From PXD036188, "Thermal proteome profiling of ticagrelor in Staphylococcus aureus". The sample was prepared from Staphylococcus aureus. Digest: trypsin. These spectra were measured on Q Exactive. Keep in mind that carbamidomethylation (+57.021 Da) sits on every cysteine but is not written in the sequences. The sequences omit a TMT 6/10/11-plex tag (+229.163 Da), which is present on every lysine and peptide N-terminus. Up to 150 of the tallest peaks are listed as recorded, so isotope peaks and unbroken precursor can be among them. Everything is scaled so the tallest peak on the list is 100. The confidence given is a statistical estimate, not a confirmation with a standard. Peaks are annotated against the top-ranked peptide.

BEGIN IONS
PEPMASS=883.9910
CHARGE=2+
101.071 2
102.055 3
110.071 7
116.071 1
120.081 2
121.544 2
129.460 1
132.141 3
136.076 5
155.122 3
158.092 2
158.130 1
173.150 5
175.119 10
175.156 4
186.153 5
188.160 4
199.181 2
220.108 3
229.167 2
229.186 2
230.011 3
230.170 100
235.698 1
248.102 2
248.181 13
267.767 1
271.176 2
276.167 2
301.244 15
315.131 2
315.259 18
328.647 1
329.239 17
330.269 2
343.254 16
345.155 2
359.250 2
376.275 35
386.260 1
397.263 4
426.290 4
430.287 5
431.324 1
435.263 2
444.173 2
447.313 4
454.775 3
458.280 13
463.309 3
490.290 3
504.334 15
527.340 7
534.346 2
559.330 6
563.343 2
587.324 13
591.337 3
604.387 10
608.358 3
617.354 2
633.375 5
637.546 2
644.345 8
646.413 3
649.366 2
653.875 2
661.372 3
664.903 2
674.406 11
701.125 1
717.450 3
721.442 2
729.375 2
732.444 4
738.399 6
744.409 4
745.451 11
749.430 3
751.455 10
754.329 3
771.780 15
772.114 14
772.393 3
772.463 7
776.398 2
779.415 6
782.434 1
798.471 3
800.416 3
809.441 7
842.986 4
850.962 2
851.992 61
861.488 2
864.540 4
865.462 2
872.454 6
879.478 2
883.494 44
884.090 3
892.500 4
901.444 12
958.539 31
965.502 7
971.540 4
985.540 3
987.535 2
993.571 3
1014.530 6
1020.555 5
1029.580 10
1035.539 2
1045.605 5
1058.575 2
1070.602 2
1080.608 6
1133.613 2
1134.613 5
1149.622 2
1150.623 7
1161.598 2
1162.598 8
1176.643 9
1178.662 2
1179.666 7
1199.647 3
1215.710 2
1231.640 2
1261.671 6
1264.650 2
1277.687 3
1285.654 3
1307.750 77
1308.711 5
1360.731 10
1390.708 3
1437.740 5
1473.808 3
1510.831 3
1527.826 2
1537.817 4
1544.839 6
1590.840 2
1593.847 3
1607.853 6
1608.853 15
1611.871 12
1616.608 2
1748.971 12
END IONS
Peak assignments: 376.275 (y1 +K), 447.313 (y2 +A), 504.334 (y3 +G), 633.375 (y4 +E), 732.444 (y5 +V), 861.488 (y6 +E), 958.539 (y7 +P), 1029.580 (y8 +A), 1176.643 (y9 +F), 1277.687 (y10 +T), 343.254 (b1 +I), 490.290 (b2 +M(+15.99)), 591.337 (b3 +T), 738.399 (b4 +F), 809.441 (b5 +A), 1035.539 (b7 +PE), 1134.613 (b8 +V), 359.250 (y1-NH3), 430.287 (y2-NH3), 1360.731 (y11-CH4SO), 426.290 (b2-CH4SO), 527.340 (b3-CH4SO), 674.406 (b4-CH4SO), 971.540 (b7-CH4SO), 1070.602 (b8-CH4SO), 1199.647 (b9-CH4SO), 315.259 (a1), 563.343 (a3), 851.992 (prec-CH4SO 2+), 102.055 (imm E), 120.081 (imm F), 230.170 (intact tag)
Candidates, best first:
1) IM(+15.99)TFAPEVEGAK, probability 0.99
PTMs: oxidation on M2
Theoretical neutral mass: 1765.9690 Da
Error: -0.9 ppm
Share of listed intensity explained: 38%
Bond coverage: 11 of 11
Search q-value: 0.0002
Precursor neutral mass: 1765.967 Da